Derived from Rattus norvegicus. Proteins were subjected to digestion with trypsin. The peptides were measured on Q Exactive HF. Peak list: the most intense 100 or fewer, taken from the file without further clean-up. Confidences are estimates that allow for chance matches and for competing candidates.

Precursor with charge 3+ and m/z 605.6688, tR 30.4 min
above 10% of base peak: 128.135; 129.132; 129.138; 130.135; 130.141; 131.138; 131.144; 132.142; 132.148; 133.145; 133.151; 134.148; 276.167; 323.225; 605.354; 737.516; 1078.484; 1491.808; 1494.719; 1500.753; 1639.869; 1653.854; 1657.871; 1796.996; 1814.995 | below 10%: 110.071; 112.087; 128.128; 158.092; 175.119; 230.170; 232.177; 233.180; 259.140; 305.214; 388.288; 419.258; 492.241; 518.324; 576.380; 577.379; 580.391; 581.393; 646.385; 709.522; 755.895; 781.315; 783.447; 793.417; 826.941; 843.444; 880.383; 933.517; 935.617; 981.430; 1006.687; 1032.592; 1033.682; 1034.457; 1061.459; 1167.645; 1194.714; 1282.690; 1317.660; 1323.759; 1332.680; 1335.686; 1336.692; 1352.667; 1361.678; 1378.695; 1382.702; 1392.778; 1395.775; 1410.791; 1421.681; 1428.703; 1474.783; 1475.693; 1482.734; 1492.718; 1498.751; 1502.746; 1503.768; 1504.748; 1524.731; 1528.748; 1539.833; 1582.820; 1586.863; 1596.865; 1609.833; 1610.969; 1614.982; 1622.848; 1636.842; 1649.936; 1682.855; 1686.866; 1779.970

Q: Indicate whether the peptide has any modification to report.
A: Yes, the following: a TMTpro tag on the N-terminus, a TMTpro tag on K1 and carbamidomethylation on C5.

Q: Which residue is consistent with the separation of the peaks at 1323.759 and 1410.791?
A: The gap is 87.032, which matches serine (S), residue mass 87.032.

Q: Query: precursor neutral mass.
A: A neutral mass of 1813.985 Da follows from (m/z − 1.00728) × 3.

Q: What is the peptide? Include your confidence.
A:
* (+304.21)-K(+304.21)PTVC(+57.02)ESETR (prob. 0.99)

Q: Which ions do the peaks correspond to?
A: 175.119 = y1, 276.167 = y2, 492.241 = y4, 781.315 = y6, 880.383 = y7, 981.430 = y8, 1078.484 = y9, 737.516 = b1, 935.617 = b3, 1194.714 = b5, 1323.759 = b6, 1410.791 = b7, 1539.833 = b8, 158.092 = y1-NH3, 259.140 = y2-NH3, 1061.459 = y9-NH3, 1392.778 = b7-H2O, 709.522 = a1, 1814.995 = precursor, 112.087 = immonium R-NH3, 305.214 = cleaved tag, 128.128 = reporter, 128.135 = reporter, 129.132 = reporter, 129.138 = reporter, 130.135 = reporter, 130.141 = reporter, 131.138 = reporter, 131.144 = reporter, 132.142 = reporter, 132.148 = reporter, 133.145 = reporter, 133.151 = reporter, 134.148 = reporter

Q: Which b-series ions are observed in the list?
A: b1, b3, b5, b6, b7 and b8.

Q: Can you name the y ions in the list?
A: y1, y2, y4, y6, y7, y8 and y9.